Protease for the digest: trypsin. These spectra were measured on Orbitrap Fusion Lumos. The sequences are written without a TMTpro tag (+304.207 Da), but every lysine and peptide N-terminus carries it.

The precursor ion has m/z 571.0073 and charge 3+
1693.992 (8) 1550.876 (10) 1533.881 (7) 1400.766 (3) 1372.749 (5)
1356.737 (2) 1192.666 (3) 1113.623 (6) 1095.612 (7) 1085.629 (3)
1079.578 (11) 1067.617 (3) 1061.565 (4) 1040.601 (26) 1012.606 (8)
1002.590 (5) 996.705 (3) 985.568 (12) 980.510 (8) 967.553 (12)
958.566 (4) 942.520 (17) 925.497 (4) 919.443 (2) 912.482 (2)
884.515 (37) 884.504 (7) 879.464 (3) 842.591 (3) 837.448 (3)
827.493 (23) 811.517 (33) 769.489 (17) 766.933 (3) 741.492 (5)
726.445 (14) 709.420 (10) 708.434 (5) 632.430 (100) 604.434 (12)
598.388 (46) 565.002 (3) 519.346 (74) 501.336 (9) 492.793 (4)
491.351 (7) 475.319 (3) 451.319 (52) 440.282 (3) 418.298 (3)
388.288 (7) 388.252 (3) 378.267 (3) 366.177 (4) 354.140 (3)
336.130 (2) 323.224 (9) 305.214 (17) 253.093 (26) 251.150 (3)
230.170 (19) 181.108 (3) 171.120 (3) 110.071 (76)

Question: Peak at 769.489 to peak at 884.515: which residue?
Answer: A gap of 115.026 fits aspartate (D), residue mass 115.027.

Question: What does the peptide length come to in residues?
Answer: Length: 9 residues.

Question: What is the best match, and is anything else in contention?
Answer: TIIHDTQFK
ID confidence: 0.99

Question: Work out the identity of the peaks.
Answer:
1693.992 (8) [unknown] 1550.876 (10) [unknown] 1533.881 (7) [unknown] 1400.766 (3) [unknown] 1372.749 (5) [unknown]
1356.737 (2) [unknown] 1192.666 (3) [y7] 1113.623 (6) [b7] 1095.612 (7) [b7-H2O] 1085.629 (3) [a7]
1079.578 (11) [y6] 1067.617 (3) [unknown] 1061.565 (4) [y6-H2O] 1040.601 (26) [unknown] 1012.606 (8) [unknown]
1002.590 (5) [unknown] 996.705 (3) [unknown] 985.568 (12) [b6] 980.510 (8) [unknown] 967.553 (12) [b6-H2O]
958.566 (4) [unknown] 942.520 (17) [y5] 925.497 (4) [y5-NH3] 919.443 (2) [unknown] 912.482 (2) [unknown]
884.515 (37) [b5] 884.504 (7) [unknown] 879.464 (3) [unknown] 842.591 (3) [unknown] 837.448 (3) [unknown]
827.493 (23) [y4] 811.517 (33) [unknown] 769.489 (17) [b4] 766.933 (3) [unknown] 741.492 (5) [a4]
726.445 (14) [y3] 709.420 (10) [y3-NH3] 708.434 (5) [y3-H2O] 632.430 (100) [b3] 604.434 (12) [a3]
598.388 (46) [y2] 565.002 (3) [parent-H2O(3+)] 519.346 (74) [b2] 501.336 (9) [b2-H2O] 492.793 (4) [unknown]
491.351 (7) [a2] 475.319 (3) [unknown] 451.319 (52) [y1] 440.282 (3) [unknown] 418.298 (3) [unknown]
388.288 (7) [unknown] 388.252 (3) [unknown] 378.267 (3) [a1] 366.177 (4) [int(IHD)] 354.140 (3) [int(HDT)]
336.130 (2) [int(HDT-H2O)] 323.224 (9) [unknown] 305.214 (17) [whole tag] 253.093 (26) [int(HD)] 251.150 (3) [int(IH)]
230.170 (19) [unknown] 181.108 (3) [unknown] 171.120 (3) [unknown] 110.071 (76) [Imm-H]